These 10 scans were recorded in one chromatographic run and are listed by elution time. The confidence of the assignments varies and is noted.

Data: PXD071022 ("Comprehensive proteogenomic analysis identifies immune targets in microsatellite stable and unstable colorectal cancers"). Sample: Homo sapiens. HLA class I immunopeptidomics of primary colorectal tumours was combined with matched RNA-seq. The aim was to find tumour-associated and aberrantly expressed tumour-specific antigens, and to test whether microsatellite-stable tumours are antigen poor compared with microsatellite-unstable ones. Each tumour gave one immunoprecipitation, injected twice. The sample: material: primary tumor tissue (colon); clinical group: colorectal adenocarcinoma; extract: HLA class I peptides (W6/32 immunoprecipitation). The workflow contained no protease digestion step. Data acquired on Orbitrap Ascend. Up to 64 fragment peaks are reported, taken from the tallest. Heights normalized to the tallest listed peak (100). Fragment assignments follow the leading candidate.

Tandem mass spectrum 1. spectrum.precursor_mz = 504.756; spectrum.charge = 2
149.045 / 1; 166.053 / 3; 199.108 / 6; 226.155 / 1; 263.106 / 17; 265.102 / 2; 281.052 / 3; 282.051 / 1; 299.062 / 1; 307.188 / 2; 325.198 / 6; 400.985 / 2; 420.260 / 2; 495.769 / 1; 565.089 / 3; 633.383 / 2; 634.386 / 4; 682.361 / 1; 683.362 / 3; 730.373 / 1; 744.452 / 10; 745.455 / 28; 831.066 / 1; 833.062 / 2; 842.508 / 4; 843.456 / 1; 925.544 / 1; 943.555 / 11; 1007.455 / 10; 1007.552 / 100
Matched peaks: no ion series assigned
Interpretation: none found
Observed mass: 1007.497 Da

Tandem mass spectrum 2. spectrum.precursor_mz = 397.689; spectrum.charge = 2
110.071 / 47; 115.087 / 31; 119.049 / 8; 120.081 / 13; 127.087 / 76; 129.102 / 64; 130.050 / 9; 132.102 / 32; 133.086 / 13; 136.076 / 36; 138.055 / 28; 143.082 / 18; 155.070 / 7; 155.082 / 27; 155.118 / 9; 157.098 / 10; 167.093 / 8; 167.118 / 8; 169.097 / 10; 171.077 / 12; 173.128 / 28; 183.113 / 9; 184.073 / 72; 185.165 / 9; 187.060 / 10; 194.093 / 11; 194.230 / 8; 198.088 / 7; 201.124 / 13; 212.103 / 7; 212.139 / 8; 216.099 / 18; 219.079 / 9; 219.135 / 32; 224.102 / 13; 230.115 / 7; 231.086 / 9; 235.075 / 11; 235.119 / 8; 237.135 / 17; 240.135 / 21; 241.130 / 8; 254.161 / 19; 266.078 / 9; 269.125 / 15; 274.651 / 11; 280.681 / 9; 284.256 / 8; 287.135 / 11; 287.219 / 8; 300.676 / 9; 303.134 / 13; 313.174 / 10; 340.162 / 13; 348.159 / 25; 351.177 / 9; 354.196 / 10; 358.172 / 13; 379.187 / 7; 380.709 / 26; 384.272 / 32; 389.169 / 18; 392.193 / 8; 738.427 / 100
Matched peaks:
132.102,y1
219.135,y2
115.087,a2
348.159,y3-H2O
143.082,b2
269.125,b4-H2O
340.162,b5-H2O
358.172,b5
201.124,y2-H2O
287.135,b4
230.115,b3
212.103,b3-H2O
Interpretation: AASGAAM[Oxidation]SL 95%
Calculated monoisotopic mass: 793.3640 Da
Taxon: Homo sapiens
Observed mass: 793.363 Da

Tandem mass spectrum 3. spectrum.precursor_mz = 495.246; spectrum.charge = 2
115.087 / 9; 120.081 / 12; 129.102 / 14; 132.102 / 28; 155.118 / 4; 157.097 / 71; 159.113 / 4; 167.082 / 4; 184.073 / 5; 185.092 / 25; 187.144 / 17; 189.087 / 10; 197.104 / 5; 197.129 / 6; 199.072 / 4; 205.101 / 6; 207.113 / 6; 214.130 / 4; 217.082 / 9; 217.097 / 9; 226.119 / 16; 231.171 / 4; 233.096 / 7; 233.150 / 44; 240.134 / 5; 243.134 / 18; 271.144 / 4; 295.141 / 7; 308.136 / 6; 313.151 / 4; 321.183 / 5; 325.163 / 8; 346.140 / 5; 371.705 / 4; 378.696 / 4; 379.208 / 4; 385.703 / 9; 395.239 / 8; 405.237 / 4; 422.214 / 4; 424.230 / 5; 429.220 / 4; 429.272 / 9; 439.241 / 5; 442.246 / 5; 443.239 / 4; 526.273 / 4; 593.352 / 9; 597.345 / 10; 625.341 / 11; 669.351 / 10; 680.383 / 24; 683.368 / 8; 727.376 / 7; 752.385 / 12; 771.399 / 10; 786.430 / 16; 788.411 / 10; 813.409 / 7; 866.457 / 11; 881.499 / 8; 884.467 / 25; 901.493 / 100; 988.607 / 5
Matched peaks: no ion series assigned
Interpretation: not identified
Observed mass: 988.477 Da

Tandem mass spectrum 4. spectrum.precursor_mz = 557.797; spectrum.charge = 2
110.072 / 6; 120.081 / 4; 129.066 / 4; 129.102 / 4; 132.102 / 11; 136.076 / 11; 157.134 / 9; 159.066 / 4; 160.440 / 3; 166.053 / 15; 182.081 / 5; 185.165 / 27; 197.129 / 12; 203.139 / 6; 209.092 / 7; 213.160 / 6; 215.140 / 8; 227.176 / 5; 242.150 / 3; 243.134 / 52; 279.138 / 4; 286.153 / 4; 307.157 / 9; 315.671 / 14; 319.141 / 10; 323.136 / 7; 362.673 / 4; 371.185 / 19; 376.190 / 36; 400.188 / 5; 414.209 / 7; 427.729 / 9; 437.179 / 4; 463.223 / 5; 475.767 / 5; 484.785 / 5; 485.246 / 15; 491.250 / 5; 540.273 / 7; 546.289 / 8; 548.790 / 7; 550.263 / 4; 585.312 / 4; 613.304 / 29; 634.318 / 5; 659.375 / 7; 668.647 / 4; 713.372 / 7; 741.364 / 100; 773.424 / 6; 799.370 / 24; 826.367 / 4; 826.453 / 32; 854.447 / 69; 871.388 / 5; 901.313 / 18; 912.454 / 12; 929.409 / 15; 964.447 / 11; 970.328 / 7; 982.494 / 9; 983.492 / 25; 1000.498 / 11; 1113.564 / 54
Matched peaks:
741.364,b6
854.447,b7
243.134,y2-H2O
826.453,a7
613.304,b5
983.492,b8
371.185,b6++
485.246,b4
132.102,y1
307.157,b5++
427.729,b7++
548.790,precursor-H2O++
414.209,b3
713.372,a6
585.312,a5
286.153,b2
362.673,b6-NH3++
242.150,int QI
Interpretation: REQAQQIEL 99%
Calculated monoisotopic mass: 1113.5778 Da
Taxon: Homo sapiens
Observed mass: 1113.579 Da

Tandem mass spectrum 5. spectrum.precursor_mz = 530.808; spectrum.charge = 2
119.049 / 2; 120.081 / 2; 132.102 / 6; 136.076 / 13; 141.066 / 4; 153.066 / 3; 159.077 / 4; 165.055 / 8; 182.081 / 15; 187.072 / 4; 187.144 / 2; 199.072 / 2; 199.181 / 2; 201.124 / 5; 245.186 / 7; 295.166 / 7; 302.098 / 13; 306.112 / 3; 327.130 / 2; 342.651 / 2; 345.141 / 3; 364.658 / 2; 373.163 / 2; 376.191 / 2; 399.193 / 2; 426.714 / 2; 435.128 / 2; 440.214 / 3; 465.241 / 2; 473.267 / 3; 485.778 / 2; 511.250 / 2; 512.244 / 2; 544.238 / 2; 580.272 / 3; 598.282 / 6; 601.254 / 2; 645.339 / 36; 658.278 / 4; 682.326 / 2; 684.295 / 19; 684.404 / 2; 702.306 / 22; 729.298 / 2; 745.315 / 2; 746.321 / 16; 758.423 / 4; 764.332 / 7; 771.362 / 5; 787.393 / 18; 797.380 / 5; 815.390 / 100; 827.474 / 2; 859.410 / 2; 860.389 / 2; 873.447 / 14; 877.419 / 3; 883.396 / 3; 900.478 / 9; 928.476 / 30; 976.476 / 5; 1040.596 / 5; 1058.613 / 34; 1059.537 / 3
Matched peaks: no ion series assigned
Interpretation: not identified
Observed mass: 1059.601 Da

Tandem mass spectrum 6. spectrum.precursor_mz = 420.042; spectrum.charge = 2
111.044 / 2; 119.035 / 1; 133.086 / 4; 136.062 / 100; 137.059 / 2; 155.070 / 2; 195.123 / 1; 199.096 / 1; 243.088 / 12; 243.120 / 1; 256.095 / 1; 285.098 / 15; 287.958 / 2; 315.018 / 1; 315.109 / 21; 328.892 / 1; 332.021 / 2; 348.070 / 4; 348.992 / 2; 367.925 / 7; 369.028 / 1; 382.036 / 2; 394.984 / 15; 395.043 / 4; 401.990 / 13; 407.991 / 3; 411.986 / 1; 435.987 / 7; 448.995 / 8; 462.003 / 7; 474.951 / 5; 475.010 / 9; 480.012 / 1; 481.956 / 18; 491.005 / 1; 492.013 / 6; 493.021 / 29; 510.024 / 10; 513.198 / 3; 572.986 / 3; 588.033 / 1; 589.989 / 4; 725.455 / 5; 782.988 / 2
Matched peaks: no ion series assigned
Interpretation: none found
Observed mass: 838.069 Da

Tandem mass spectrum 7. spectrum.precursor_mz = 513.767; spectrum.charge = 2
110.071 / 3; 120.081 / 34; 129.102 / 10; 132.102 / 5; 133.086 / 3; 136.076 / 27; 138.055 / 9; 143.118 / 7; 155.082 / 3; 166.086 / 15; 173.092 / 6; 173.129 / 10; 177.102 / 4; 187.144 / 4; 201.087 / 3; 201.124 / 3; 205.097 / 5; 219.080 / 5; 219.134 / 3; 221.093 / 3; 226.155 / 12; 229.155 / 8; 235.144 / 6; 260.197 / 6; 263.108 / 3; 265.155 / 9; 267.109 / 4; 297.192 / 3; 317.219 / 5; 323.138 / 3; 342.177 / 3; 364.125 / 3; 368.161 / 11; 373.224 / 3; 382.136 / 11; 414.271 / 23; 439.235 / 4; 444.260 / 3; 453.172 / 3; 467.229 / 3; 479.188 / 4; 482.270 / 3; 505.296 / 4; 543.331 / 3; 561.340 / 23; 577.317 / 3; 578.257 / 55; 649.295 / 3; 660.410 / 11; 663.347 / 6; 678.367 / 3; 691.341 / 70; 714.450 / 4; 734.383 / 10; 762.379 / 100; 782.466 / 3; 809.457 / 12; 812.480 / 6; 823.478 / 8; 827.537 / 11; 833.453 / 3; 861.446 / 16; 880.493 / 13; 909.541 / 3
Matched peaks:
762.379,b7
691.341,b6
578.257,b5
120.081,imm(F)
861.446,b8
166.086,y1
382.136,b3
734.383,a7
265.155,y2
663.347,a6
479.188,b4
267.109,b2
364.125,b3-H2O
110.071,imm(H)
833.453,a8
Interpretation: HEDPVIAVF 99%
Calculated monoisotopic mass: 1025.5182 Da
Taxon: Homo sapiens
Observed mass: 1025.519 Da

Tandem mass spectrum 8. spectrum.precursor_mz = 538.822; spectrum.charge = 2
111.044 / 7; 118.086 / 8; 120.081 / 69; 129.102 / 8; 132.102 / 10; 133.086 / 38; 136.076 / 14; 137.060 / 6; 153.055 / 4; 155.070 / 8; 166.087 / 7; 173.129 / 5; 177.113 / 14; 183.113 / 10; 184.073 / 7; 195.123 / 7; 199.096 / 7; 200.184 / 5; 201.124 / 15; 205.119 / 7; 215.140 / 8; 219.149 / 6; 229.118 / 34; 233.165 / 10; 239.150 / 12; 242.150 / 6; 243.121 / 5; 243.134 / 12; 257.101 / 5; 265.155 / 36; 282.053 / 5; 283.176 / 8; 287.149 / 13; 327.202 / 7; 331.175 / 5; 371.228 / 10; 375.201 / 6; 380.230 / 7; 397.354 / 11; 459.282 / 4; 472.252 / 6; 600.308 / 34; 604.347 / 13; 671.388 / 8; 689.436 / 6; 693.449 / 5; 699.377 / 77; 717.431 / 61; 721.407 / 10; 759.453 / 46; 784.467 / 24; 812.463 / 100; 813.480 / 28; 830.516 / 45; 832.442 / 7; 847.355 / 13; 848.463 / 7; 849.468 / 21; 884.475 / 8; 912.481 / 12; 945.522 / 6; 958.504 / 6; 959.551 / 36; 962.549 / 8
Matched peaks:
717.431,b7
830.516,b8
959.551,b9
229.118,y2-H2O
136.076,imm(Y)
604.347,b6
118.086,y1
242.150,int GAI
689.436,a7
Interpretation: KLYAGAILEV 70%; else KVM[Oxidation]KTLLEV 10%
Different peptides fit this precursor.
Observed mass: 1075.629 Da

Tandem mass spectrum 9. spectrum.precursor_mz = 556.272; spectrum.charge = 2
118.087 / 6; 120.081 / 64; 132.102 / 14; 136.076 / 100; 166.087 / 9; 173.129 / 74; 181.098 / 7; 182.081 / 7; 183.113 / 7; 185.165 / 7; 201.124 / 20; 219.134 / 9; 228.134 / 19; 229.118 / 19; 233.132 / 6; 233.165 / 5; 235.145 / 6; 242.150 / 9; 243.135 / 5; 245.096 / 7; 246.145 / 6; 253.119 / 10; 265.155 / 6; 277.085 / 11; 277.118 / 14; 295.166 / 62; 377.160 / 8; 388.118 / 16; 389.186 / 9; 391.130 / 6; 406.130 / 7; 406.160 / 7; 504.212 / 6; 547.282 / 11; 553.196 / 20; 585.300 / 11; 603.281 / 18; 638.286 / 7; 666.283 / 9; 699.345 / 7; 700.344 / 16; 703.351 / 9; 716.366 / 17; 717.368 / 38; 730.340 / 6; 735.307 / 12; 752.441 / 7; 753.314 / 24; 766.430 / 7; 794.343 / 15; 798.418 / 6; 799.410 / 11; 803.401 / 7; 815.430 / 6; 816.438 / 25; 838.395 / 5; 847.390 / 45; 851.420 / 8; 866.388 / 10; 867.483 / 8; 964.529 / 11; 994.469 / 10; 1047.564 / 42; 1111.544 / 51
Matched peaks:
173.129,a2
120.081,imm(F)
753.314,b6
553.196,int FEEM[Oxidation]
201.124,b2
229.118,y2-NH3
228.134,y2-H2O
388.118,int EEM[Oxidation]-H2O
735.307,b6-H2O
866.388,b7
389.186,int M[Oxidation]LQ
406.130,int EEM[Oxidation]
183.113,b2-H2O
406.160,int FEE
246.145,y2
118.087,y1
Interpretation: SLFEEM[Oxidation]LQV 90%
Calculated monoisotopic mass: 1110.5267 Da
Taxon: Homo sapiens
Observed mass: 1110.529 Da

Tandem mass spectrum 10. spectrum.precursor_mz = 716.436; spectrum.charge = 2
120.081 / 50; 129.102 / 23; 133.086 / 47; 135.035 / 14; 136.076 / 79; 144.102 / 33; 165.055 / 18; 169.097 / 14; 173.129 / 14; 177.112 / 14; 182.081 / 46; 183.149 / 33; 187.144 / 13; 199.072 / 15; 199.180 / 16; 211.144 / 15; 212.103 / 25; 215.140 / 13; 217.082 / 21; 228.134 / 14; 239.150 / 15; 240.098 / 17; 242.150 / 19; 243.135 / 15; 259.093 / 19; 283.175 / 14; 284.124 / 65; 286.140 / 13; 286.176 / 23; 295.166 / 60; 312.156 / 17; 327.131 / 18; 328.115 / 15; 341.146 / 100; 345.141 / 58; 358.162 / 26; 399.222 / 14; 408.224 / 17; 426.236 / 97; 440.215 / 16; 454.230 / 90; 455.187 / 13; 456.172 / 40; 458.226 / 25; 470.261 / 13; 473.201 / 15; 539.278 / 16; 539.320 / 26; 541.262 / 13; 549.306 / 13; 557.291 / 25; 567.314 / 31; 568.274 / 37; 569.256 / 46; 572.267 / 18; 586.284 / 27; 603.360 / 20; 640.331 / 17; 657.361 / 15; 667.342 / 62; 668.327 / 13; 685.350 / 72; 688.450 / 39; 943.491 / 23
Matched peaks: no ion series assigned
Interpretation: unidentified
Observed mass: 1430.857 Da